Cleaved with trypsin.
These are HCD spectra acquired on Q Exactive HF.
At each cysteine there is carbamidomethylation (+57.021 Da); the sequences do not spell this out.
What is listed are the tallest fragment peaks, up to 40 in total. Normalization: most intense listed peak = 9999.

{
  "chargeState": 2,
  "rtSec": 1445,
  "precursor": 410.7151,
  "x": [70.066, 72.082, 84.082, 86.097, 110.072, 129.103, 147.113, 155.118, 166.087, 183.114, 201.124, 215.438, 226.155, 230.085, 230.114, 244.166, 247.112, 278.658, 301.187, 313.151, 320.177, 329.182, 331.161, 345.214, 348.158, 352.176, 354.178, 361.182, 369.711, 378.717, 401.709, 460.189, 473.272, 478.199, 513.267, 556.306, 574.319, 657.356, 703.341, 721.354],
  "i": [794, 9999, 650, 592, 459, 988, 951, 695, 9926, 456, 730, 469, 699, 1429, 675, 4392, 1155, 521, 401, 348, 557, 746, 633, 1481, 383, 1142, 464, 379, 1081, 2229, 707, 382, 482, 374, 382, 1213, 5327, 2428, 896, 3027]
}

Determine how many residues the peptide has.
Its length is 7 residues.

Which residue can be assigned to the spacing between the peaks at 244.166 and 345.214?
Delta = 101.048; match: threonine (T) (residue mass 101.048).

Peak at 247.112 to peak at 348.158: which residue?
The gap equals 101.046 and corresponds to threonine (T), which has a residue mass of 101.048.

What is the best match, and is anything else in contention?
VM[Oxidation]TQTPK (high)

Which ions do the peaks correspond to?
70.066 (P immonium); 72.082 (V immonium); 84.082 (K-NH3 immonium); 129.103 (y1-H2O+); 147.113 (y1+); 183.114 (b2-CH4SO+); 226.155 (y2-H2O+); 230.114 (internal TQ); 244.166 (y2+); 247.112 (b2+); 278.658 (y5-H2O++); 313.151 (internal TQT-H2O); 329.182 (y6-CH4SO++); 331.161 (internal TQT); 345.214 (y3+); 348.158 (b3+); 352.176 (y6-H2O++); 361.182 (y6++); 378.717 (prec-CH4SO++); 401.709 (prec-H2O++); 473.272 (y4+); 478.199 (internal M[Oxidation]TQT); 513.267 (b5-CH4SO+); 556.306 (y5-H2O+); 574.319 (y5+); 657.356 (y6-CH4SO+); 703.341 (y6-H2O+); 721.354 (y6+)

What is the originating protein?
Immunoglobulin kappa variable 6-32 (Igkv6-32, A0A140T8N9), residues 23 to 29; the same sequence is also encoded elsewhere (other genes: 1).